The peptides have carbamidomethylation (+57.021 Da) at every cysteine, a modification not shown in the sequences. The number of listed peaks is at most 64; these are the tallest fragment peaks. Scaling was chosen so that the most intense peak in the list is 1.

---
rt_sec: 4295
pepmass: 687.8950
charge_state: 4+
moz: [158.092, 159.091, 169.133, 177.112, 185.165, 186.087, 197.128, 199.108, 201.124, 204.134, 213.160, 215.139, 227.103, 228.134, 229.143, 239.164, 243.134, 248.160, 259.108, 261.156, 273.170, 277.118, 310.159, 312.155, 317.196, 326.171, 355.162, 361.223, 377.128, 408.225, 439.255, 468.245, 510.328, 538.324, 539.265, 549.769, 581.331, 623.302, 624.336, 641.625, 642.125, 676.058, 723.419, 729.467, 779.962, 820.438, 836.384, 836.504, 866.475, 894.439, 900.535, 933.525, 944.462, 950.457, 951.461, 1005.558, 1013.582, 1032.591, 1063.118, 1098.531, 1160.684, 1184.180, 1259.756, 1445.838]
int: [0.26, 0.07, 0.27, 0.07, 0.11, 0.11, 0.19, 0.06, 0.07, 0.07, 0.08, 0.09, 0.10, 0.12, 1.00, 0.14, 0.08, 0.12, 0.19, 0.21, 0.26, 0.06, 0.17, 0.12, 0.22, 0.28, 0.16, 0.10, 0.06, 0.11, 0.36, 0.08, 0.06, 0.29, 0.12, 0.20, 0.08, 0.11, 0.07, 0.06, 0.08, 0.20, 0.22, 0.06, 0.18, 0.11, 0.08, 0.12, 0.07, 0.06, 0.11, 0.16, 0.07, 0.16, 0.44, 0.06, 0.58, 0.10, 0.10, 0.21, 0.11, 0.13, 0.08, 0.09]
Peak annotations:
* 248.16 = y2 +TK
* 820.44 = y7
* 933.53 = y8 +L
* 1032.59 = y9 +V
* 1160.68 = y10 +K
* 1259.76 = y11 +V
* 1445.84 = y12 +W
* 723.42 = y12++
* 779.96 = y13++ +L
* 836.50 = y14++ +L
* 900.54 = y15++ +Q
* 1013.58 = y17++ +PE
* 676.06 = y17+++
* 1063.12 = y18++ +V
* 1184.18 = y20++ +EL
* 641.63 = y22++++ +PV
* 186.09 = b2 +NA
* 624.34 = b6
* 158.09 = a2
* 326.17 = PVE internal
* 355.16 = PEQ internal
* 439.26 = PVEL internal
* 468.25 = PEQL internal
* 538.32 = PVELV internal
* 581.33 = PEQLL internal
* 159.09 = Imm-W
Assignment: NAPVELVPEQLLWVKVLSKEVETK
Certainty: near certain
Mods: none
Formula: C127H210N30O37
Intensity explained: 43%
Bonds covered: 14 of 23
Protein: rRNA biogenesis protein RRP5 (Rrp5, Q9VC94)
Position in protein: 741-764
Taxon: Drosophila melanogaster
Neutral mass: 2747.551 Da

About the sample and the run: The biological source of the sample is Drosophila melanogaster. Ovaries lysed in SDS, acetone precipitated, urea denatured, reduced, alkylated, trypsin digested; biotinylated peptides enriched on streptavidin beads and eluted with acetonitrile/TFA; label-free LC-MS/MS on Orbitrap Eclipse. Sample details: material: ovary; genotype: transgenic Zucchini-TurboID; treatment: bait: Zucchini-TurboID; extract: streptavidin-enriched biotinylated peptides. Protease: trypsin. Instrument = Orbitrap Eclipse; fragmentation = HCD.